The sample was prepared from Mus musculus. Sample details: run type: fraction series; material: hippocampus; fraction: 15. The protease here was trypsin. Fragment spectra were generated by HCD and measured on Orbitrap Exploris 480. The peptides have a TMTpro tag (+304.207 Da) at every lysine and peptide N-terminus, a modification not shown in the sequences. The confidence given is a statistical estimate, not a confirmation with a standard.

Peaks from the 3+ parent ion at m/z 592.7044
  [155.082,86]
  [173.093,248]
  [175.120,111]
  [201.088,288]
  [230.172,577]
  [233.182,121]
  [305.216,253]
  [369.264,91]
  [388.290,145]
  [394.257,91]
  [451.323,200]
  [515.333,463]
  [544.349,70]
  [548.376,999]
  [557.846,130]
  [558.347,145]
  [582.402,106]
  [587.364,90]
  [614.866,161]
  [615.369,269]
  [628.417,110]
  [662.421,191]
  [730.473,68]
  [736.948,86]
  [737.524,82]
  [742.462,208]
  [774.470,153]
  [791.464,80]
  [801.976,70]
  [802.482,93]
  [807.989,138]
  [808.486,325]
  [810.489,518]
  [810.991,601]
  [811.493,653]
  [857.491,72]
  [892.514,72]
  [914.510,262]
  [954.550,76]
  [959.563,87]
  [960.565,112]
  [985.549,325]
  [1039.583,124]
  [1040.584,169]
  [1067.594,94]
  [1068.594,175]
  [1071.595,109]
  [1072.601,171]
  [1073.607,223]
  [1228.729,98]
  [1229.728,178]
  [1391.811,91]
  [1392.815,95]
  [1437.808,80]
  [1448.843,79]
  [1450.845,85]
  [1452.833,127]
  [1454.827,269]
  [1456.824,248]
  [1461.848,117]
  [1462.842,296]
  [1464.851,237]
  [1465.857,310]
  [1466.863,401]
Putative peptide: KFTENPK, very strong, 99%
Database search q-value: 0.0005
Protein match: Hydroxyacyl-coenzyme A dehydrogenase, mitochondrial (Hadh, Q61425)
Residues: 81-87
Species: Mus musculus
Order not fixed by the main ion series: none
Annotation: 305.22 -> tag ion, 369.26 -> b1(2+), 451.32 -> y1, 548.38 -> y2, 557.85 -> b4(2+), 558.35 -> b4(2+) iso1, 614.87 -> b5(2+), 662.42 -> y3, 737.52 -> b1, 791.46 -> y4, 892.51 -> y5, 1039.58 -> y6, 1228.73 -> b5